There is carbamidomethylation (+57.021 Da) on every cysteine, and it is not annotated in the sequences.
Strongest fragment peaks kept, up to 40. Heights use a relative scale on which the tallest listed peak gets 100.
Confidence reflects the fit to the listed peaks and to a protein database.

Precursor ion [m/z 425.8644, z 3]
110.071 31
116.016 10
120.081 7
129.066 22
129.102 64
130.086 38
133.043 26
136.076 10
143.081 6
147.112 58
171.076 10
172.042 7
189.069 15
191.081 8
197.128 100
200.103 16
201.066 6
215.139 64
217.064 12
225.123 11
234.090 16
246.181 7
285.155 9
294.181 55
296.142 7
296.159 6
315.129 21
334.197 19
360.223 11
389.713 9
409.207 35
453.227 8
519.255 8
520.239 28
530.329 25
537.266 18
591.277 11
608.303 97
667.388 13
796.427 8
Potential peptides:
1) CTW[Dioxidation]EHGINVK: high, 85%
2) something else: very low, 15%
Mods: dioxidation on W3
Calculated monoisotopic mass: 1274.5714 Da
Bond coverage: 6 of 9
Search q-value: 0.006
Observed mass: 1274.571 Da
Peaks accounted for:
y1-H2O+	129.102
y1+	147.112
y1-NH3+	130.086
imm(H)	110.071
a1+	133.043
y5+	530.329
y6++	334.197
a2+	234.090
y6+	667.388
y3+	360.223
y7-H2O++	389.713
GIN internal	285.155
y7+	796.427
y2+	246.181

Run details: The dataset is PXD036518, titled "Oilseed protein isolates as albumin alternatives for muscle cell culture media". Cleavage enzyme: trypsin. How were the spectra acquired? On Orbitrap Exploris 480, using HCD.